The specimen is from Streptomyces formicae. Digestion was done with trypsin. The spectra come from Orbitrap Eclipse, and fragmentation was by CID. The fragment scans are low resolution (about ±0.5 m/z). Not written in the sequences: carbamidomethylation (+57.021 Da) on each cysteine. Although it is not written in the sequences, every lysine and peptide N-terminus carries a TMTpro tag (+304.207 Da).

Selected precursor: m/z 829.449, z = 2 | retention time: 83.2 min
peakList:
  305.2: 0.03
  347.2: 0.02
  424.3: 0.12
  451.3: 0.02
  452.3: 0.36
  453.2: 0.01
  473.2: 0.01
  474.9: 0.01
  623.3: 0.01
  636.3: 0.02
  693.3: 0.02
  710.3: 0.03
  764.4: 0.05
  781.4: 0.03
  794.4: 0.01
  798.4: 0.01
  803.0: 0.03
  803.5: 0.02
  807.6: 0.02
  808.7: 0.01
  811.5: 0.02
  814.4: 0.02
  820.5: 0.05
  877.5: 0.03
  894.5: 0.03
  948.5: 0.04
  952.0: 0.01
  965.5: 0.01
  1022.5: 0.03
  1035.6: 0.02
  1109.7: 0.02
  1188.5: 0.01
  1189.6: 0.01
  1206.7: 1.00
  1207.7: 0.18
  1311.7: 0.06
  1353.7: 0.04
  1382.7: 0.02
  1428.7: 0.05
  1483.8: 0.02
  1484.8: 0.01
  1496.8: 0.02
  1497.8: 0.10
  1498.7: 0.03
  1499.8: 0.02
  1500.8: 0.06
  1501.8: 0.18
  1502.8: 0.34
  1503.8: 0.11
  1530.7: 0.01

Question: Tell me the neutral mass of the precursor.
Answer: With 1.00728 as the proton mass, (m/z − 1.00728) × 2 = 1656.883 Da.

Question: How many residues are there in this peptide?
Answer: It contains 13 residues.

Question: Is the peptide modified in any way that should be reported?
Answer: The answer is no.

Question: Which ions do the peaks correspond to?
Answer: {"623.3": "y(5)", "710.3": "y(6) +S", "781.4": "y(7) +A", "894.5": "y(8) +L", "1022.5": "y(10) +GA", "1109.7": "y(11) +S", "1206.7": "y(12) +P", "452.3": "b(1) +F", "764.4": "b(5)", "877.5": "b(6) +L", "948.5": "b(7) +A", "1035.6": "b(8) +S", "1311.7": "b(10) +FE", "1483.8": "b(12) +AT", "424.3": "a(1)", "820.5": "prec-H2O²⁺", "453.2": "b(1) iso1", "1207.7": "y(12) iso1", "1484.8": "b(12) iso1"}

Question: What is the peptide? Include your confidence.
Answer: {"FPSGALASFEATR": 0.99}

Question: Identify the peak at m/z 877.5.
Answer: The identity of the m/z 877.5 peak is b(6): the first 6 residues (FPSGAL), charge 1+.

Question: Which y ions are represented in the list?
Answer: y5, y6, y7, y8, y10, y11 and y12.

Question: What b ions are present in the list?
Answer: b1, b5, b6, b7, b8, b10 and b12.